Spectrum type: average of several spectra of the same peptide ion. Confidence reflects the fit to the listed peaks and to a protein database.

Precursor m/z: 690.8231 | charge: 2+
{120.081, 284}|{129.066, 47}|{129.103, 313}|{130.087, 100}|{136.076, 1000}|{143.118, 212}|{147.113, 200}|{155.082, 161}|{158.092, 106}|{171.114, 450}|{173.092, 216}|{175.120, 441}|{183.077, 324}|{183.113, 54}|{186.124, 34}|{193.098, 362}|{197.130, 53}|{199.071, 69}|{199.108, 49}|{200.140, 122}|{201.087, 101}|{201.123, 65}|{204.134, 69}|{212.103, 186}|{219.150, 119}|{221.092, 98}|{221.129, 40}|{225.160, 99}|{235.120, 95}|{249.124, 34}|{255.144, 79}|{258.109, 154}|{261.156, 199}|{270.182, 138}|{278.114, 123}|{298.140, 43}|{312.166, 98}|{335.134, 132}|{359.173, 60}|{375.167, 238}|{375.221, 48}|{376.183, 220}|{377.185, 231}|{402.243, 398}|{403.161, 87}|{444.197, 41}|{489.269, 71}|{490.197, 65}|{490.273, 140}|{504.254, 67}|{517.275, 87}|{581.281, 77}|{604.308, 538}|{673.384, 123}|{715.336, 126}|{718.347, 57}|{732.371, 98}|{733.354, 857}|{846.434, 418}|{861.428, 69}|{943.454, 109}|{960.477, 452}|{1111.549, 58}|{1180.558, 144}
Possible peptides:
- EAGYNIESDQVR | 0.99
Formula: C57H89N17O23; Monoisotopic mass: 1379.6317 Da; Intensity explained: 56%; Bonds covered: 9 of 11; Residues the ladder does not order: E1-A2, Q10-V11
Peak labels:
{120.081, 284} [none]|{129.066, 47} [int AG]|{129.103, 313} [none]|{130.087, 100} [none]|{136.076, 1000} [imm. Y]|{143.118, 212} [none]|{147.113, 200} [none]|{155.082, 161} [none]|{158.092, 106} [y1-NH3]|{171.114, 450} [none]|{173.092, 216} [a2]|{175.120, 441} [y1]|{183.077, 324} [b2-H2O]|{183.113, 54} [none]|{186.124, 34} [none]|{193.098, 362} [int GY-CO]|{197.130, 53} [none]|{199.071, 69} [none]|{199.108, 49} [none]|{200.140, 122} [none]|{201.087, 101} [b2]|{201.123, 65} [none]|{204.134, 69} [none]|{212.103, 186} [none]|{219.150, 119} [none]|{221.092, 98} [int GY]|{221.129, 40} [none]|{225.160, 99} [none]|{235.120, 95} [none]|{249.124, 34} [none]|{255.144, 79} [none]|{258.109, 154} [b3]|{261.156, 199} [none]|{270.182, 138} [none]|{278.114, 123} [int YN]|{298.140, 43} [none]|{312.166, 98} [none]|{335.134, 132} [int GYN]|{359.173, 60} [none]|{375.167, 238} [none]|{375.221, 48} [none]|{376.183, 220} [none]|{377.185, 231} [none]|{402.243, 398} [y3]|{403.161, 87} [b4-H2O]|{444.197, 41} [none]|{489.269, 71} [none]|{490.197, 65} [none]|{490.273, 140} [none]|{504.254, 67} [none]|{517.275, 87} [y4]|{581.281, 77} [none]|{604.308, 538} [y5]|{673.384, 123} [none]|{715.336, 126} [y6-H2O]|{718.347, 57} [none]|{732.371, 98} [none]|{733.354, 857} [y6]|{846.434, 418} [y7]|{861.428, 69} [none]|{943.454, 109} [y8-NH3]|{960.477, 452} [y8]|{1111.549, 58} [none]|{1180.558, 144} [y10]

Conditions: This one is from Escherichia coli. The experiment used HCD for fragmentation.